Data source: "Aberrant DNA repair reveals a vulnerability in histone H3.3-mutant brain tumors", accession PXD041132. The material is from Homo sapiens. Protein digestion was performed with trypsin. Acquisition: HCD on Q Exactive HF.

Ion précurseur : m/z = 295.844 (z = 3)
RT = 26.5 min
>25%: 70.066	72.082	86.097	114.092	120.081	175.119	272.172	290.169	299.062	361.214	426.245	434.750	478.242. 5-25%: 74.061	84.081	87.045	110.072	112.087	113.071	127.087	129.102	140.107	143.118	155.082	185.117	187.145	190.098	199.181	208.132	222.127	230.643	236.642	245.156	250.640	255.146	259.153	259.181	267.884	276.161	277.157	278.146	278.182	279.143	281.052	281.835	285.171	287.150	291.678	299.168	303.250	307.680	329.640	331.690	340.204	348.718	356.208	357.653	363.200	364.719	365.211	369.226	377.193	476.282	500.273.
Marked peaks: y1 +R = 175.119, y2 +P = 272.172, y3 +P = 369.226, y3^2 = 185.117, y4 +G = 426.245, y5^2 +R = 291.678, b3^2 +FRR = 230.643, b4^2 +G = 259.153, b5^2 +P = 307.680, b6^2 +P = 356.208, y2-NH3 = 255.146, y6-NH3^2 = 361.214, b2-NH3 = 287.150, b3-NH3^2 = 222.127, b4-NH3 = 500.273, b4-NH3^2 = 250.640, b5-NH3^2 = 299.168, p-NH3^3 = 290.169, internal-GP-CO = 127.087, internal-GP = 155.082, P immonium = 70.066, R-NH3 immonium = 112.087, F immonium = 120.081
Plausible peptides:
1) FRRGPPR	98%
Modifications: none
Elemental formula: C39H64N16O8
Species: Homo sapiens
Neutral mass: 884.510 Da
Residues the ladder does not order: F1-R2